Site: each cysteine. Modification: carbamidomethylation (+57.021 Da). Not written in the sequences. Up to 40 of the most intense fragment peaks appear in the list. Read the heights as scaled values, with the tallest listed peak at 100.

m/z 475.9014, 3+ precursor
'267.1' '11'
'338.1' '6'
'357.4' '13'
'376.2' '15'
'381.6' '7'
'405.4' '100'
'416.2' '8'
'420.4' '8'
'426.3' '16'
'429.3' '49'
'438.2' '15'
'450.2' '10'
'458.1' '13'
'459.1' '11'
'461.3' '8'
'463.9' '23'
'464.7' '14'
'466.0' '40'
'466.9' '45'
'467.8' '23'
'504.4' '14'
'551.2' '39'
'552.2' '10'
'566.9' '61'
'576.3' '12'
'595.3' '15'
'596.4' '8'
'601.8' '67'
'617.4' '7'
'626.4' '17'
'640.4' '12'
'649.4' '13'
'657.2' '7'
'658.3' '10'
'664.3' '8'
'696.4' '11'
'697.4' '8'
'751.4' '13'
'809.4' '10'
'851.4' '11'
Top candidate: SSAASTAVSIADAM(+15.99)K
How sure: probable, 90%
Also possible: none
PTMs: oxidation on M14
Monoisotopic mass: 1424.6817 Da
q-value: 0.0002
Taxon: Ceratopteris richardii
Neutral mass: 1424.682 Da
Fragment ions: [(566.9, "b13^2"), (429.3, "b10-18^2"), (551.2, "y5"), (626.4, "y13^2"), (376.2, "y7^2 or a5"), (438.2, "b10^2"), (751.4, "y7"), (576.3, "b7"), (640.4, "b14^2"), (552.2, "y5 iso1"), (461.3, "y9^2"), (664.3, "y6"), (381.6, "b9^2"), (617.4, "y13-18^2"), (338.1, "b8^2")]

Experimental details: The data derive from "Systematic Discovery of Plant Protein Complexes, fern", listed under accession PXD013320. Sample organism: Ceratopteris richardii. The sample: run type: fraction series; material: frond extract; extract: native extract, size exclusion chromatography. Proteins were cut into peptides with trypsin. Data acquired on Orbitrap Fusion. Fragment masses are of low resolution, good to about 0.5 m/z.